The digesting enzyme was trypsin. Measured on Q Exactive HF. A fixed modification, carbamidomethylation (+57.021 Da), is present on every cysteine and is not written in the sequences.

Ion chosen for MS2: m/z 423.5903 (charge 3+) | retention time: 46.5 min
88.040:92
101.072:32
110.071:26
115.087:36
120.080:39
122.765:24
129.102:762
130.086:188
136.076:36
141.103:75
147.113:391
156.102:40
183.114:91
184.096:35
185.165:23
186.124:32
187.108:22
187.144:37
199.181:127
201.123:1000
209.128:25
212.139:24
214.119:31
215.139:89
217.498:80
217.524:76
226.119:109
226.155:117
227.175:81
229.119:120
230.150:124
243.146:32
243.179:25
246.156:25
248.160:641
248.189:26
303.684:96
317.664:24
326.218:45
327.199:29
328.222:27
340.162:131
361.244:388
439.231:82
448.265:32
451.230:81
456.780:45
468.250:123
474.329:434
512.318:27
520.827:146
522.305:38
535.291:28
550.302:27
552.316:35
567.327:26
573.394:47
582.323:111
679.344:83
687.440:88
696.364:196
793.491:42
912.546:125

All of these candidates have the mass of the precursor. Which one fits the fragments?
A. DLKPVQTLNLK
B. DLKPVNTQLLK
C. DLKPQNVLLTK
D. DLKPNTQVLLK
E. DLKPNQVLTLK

C fits best. Matched b and y ions per candidate: 6 for A, 6 for B, 12 for C, 6 for D and 9 for E.

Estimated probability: 0.99
Identified fragments: a1 = 88.040 | imm(Q) = 101.072 | y1-H2O = 129.102 | y1-NH3 = 130.086 | y1 = 147.113 | int(NV-CO) = 186.124 | int(LT-CO) = 187.144 | int(LL-CO) = 199.181 | a2 = 201.123 | int(NV) = 214.119 | int(LT) = 215.139 | int(PQ) = 226.119 | int(KP) = 226.155 | int(LL) = 227.175 | b2 = 229.119 | y2-H2O = 230.150 | y2 = 248.160 | int(LLT) = 328.222 | int(PQN) = 340.162 | y3 = 361.244 | int(PQNV) = 439.231 | y8-NH3²⁺ = 448.265 | y8²⁺ = 456.780 | y4 = 474.329 | y9-NH3²⁺ = 512.318 | y9²⁺ = 520.827 | int(PQNVL) = 552.316 | y5 = 573.394 | b5 = 582.323 | b6-NH3 = 679.344 | y6 = 687.440 | b6 = 696.364 | y8 = 912.546